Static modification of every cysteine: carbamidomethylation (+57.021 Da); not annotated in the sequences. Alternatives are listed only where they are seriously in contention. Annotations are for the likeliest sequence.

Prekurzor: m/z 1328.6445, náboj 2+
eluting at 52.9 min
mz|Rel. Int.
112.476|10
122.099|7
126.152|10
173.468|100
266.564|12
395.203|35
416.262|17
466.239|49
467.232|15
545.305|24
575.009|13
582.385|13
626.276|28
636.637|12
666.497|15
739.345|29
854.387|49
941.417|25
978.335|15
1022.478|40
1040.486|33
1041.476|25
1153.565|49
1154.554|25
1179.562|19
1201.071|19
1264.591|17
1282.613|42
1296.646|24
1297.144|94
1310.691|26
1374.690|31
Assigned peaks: y3 416.26 | y4 545.31 | y11 1374.69 | b4 395.20 | b5 466.24 | b6 626.28 | b8 854.39 | b9 941.42 | b10 1040.49 | b11 1153.57 | b12 1282.61 | y11-CH4SO 1310.69 | b10-H2O 1022.48 | b12-H2O 1264.59 | precursor-CH4SO²⁺ 1296.65
Plausible peptides:
* GSIHACLDSVIEPVNCM(+15.99)LVELQR, 0.99
Theoretical neutral mass: 2655.2819 Da
Precursor error: -2.8 ppm
Explained intensity: 53%
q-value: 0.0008
From protein: Reticulon-like protein (rtn1, B6JZ25)
Residues: 305-327
Protein's organism: Schizosaccharomyces japonicus
Measured neutral mass: 2655.274 Da
Order taken from the database: G1-H4, L7-D8, P13-V19, L21-R23

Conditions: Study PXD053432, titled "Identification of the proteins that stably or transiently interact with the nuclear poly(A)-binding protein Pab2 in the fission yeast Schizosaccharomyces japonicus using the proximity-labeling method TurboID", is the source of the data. organism=Schizosaccharomyces japonicus. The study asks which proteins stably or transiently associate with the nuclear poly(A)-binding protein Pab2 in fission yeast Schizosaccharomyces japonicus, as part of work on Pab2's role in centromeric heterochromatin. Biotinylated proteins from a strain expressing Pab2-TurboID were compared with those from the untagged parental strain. Experimental condition: material: vegetative cells; genotype: parental strain (untagged); treatment: no bait (parental control); extract: streptavidin enrichment of biotinylated proteins. The peptides result from digestion with trypsin. MS2 spectra: HCD, acquired on Orbitrap Fusion.